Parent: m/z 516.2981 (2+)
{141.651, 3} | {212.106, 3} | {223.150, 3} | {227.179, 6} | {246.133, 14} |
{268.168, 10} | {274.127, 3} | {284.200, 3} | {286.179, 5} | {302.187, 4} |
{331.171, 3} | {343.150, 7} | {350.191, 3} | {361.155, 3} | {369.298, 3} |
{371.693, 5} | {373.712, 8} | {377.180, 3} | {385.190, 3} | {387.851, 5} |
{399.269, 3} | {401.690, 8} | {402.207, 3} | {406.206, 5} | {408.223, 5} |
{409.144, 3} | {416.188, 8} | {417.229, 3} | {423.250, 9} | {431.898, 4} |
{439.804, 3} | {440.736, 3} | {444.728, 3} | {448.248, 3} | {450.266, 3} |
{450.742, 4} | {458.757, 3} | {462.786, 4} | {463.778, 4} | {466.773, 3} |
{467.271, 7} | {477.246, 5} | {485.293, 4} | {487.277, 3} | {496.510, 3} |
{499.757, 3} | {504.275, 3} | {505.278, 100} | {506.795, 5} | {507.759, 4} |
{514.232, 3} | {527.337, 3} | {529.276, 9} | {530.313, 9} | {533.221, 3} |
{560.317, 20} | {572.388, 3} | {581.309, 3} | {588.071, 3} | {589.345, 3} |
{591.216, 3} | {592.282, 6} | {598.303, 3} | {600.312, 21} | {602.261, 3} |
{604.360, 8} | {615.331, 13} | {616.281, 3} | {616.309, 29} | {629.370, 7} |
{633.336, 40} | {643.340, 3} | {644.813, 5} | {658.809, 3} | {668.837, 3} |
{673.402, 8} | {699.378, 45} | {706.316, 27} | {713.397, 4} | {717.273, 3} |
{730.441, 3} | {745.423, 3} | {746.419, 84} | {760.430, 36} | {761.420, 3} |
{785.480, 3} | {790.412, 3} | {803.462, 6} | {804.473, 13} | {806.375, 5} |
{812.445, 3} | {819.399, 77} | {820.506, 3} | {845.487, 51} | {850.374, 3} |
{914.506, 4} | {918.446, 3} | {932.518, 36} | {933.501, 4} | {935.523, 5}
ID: VSVIQPGGFK [0.99]
Intensity explained: 40% | Backbone bonds with an ion: 6 of 9 | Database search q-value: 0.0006 | Protein: 17-beta hydroxysteroid dehydrogenase 2 (HSD17B2, Q0PHW6) | Position in protein: 258-267
Labelled peaks: 268.168 b3-H2O; 286.179 b3; 373.712 y7++; 408.223 y4; 423.250 y8++; 505.278 y5; 616.309 y6-NH3; 633.336 y6; 746.419 y7; 845.487 y8; 914.506 y9-H2O; 932.518 y9

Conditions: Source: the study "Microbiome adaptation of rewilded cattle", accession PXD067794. Species of origin: Bos taurus. Recorded for this sample: material: feces; setting: rewilded free-ranging herd, forest and coastal foraging; extract: microbial cell protein, in-gel tryptic digest. Proteins were proteolysed with trypsin. These spectra were measured on timsTOF Pro.